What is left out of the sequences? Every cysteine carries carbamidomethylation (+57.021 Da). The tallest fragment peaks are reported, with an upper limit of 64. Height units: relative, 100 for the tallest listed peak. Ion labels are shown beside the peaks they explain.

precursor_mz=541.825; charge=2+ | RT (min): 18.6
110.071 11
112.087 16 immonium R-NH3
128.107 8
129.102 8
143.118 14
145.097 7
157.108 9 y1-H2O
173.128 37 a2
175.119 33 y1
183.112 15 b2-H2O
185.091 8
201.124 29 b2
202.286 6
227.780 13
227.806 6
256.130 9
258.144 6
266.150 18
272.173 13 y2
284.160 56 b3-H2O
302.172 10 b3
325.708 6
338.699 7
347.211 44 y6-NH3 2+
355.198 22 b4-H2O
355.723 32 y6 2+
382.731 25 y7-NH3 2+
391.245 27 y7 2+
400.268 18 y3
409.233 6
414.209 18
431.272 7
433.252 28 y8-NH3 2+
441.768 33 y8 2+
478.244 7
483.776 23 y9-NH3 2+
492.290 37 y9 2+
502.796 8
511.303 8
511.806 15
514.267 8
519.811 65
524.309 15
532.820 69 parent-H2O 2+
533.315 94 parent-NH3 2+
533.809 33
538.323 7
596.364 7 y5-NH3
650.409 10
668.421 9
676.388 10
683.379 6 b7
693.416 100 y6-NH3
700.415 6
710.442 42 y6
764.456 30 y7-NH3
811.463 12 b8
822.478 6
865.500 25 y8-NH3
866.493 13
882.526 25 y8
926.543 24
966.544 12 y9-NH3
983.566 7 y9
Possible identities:
  VTTAPGRKPR [firm, 99%]
Mods: none | Theoretical neutral mass: 1081.6356 Da | Backbone bonds with an ion: 7 of 9 | Measured neutral mass: 1081.635 Da | Residues whose order the peaks leave open: P5-R7

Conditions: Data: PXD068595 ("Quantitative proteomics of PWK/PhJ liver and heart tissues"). Source species: Mus musculus. Study of the PWK/PhJ mouse as a model of diet-induced steatohepatitis with cardiac dysfunction. Male and female mice housed at thermoneutral or room temperature were fed chow or Western diet, and liver and heart tissues were profiled by label-free proteomics. Sample conditions: strain: PWK/PhJ; material: heart. Enzymatic digestion was performed using trypsin. Spectra were acquired by HCD fragmentation; the instrument was Orbitrap Exploris 480.